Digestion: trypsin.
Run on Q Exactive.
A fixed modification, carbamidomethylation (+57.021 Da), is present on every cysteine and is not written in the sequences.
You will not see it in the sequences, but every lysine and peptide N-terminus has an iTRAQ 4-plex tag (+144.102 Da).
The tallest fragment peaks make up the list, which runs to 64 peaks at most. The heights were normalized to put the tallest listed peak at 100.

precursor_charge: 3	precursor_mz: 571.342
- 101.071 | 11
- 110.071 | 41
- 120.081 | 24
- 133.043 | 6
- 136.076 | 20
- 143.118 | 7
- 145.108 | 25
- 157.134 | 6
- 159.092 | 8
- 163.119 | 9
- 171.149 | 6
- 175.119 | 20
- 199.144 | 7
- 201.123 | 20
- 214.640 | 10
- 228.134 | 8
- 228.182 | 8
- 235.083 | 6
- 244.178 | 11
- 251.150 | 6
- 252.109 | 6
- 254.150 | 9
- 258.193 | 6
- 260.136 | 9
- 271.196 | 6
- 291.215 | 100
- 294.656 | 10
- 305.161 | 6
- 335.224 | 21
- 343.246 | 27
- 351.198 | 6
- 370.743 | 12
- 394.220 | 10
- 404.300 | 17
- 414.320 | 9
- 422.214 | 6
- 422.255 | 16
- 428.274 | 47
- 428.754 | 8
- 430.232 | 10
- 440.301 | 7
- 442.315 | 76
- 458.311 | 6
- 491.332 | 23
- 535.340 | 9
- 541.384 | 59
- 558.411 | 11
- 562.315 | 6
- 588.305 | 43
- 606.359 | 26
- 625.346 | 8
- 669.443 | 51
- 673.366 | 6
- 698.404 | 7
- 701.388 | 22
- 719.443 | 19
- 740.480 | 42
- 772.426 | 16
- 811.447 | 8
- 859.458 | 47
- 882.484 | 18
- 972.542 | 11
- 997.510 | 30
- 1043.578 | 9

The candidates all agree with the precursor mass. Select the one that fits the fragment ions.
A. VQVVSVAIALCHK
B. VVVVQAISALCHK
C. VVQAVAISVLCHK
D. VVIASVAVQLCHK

B, sequence VVVVQAISALCHK. Counting the matched b and y ions gives 9 for A, 18 for B, 9 for C and 9 for D.

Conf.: 99%
Labelled peaks:
* 101.071 = imm Q
* 110.071 = imm H
* 133.043 = imm C(cam)
* 145.108 = tag ion
* 171.149 = internal VV-CO
* 199.144 = internal VV
* 201.123 = internal IS
* 214.640 = y2^2+
* 228.134 = internal VQ
* 244.178 = b1
* 291.215 = y1
* 294.656 = y3^2+
* 343.246 = b2
* 351.198 = y4^2+
* 414.320 = a3
* 428.274 = y2
* 430.232 = y6^2+
* 442.315 = b3
* 541.384 = b4
* 588.305 = y3
* 669.443 = b5
* 701.388 = y4
* 740.480 = b6
* 772.426 = y5
* 859.458 = y6
* 972.542 = y7
* 1043.578 = y8